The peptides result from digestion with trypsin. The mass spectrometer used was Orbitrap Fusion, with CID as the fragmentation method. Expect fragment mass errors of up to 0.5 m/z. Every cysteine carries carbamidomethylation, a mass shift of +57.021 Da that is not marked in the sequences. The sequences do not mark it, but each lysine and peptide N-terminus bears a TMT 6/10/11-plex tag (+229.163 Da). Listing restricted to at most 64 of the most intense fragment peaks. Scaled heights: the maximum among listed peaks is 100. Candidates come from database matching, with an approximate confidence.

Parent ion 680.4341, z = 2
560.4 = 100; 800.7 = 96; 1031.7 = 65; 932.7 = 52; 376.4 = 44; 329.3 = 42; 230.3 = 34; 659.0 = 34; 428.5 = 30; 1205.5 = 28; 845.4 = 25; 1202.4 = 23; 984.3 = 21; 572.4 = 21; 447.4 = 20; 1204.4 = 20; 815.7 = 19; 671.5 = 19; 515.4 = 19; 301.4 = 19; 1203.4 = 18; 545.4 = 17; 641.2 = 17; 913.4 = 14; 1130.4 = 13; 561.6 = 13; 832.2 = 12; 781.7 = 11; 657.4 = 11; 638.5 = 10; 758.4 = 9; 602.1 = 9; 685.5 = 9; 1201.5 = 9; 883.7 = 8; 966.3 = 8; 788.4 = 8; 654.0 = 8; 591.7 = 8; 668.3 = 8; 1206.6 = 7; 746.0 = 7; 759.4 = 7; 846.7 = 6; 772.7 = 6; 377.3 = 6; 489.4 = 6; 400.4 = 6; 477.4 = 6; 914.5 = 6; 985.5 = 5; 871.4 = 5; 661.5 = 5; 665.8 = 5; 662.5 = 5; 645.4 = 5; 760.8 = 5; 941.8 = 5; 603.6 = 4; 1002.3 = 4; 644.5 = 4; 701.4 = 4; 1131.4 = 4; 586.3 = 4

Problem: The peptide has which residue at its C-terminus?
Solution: Lysine (K).

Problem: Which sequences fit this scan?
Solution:
1. VVSGIDLAK, probability 99%

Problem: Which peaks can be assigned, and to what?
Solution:
a1	301.4
b1	329.3
y1	376.4
y1 iso1	377.3
a2	400.4
b2	428.5
y2	447.4
b3	515.4
y3	560.4
y3 iso1	561.6
b4	572.4
y4-H2O or a5	657.4
precursor-H2O^2+	671.5
b5	685.5
y5	788.4
b6	800.7
y6	845.4
y7	932.7
y8	1031.7

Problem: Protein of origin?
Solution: E3 ubiquitin-protein ligase NEDD4-like (NEDD4L, Q96PU5), residues 26 to 34.

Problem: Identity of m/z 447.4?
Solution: m/z 447.4 is identified as y2, representing the last 2 residues (AK), charge 1+.

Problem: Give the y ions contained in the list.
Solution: y1, y2, y3, y5, y6, y7 and y8.